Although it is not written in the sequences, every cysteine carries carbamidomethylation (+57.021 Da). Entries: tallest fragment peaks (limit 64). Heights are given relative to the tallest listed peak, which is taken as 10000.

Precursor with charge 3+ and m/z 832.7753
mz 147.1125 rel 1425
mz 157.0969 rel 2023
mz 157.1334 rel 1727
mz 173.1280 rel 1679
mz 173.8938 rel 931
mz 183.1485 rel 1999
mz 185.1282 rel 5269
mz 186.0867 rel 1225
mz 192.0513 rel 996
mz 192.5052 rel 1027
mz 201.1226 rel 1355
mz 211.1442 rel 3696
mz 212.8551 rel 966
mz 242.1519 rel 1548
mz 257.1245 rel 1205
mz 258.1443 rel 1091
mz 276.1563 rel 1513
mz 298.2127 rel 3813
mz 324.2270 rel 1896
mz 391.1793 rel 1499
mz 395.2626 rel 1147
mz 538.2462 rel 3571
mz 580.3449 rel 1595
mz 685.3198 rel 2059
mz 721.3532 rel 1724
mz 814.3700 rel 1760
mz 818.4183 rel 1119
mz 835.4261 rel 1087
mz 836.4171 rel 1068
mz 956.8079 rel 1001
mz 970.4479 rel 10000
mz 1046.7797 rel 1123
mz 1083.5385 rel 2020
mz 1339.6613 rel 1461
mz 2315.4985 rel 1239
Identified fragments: y1 +K = 147.11 | y2 +E = 276.16 | y3 +D = 391.18 | y4 +F = 538.25 | y5 +F = 685.32 | y6 +E = 814.37 | y8 +GV = 970.45 | y9 +L = 1083.54 | y12 +AGQ = 1339.66 | b2 +LA = 185.13 | b3 +I = 298.21 | y2-18 = 258.14 | a2 = 157.13 | internal-GV = 157.10 | internal-PL-28 = 183.15 | internal-GQ = 186.09 | internal-PL = 211.14 | internal-QL = 242.15 | internal-AGQ = 257.12 | internal-PLL = 324.23 | internal-PLLA = 395.26 | internal-PLLAGQ = 580.34
Best match: LAIIEYMPLLAGQLGVEFFDEK
Chance of being right: 0.99
Intensity explained: 78% | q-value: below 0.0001

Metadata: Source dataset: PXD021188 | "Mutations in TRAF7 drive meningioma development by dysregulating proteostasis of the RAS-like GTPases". The sample was taken from Homo sapiens. Conditions of this sample: material: primary meningeal cells; extract: tryptic digest, total proteome. Peptides were produced with trypsin as the protease. The mass spectrometer used for acquisition was Q Exactive HF.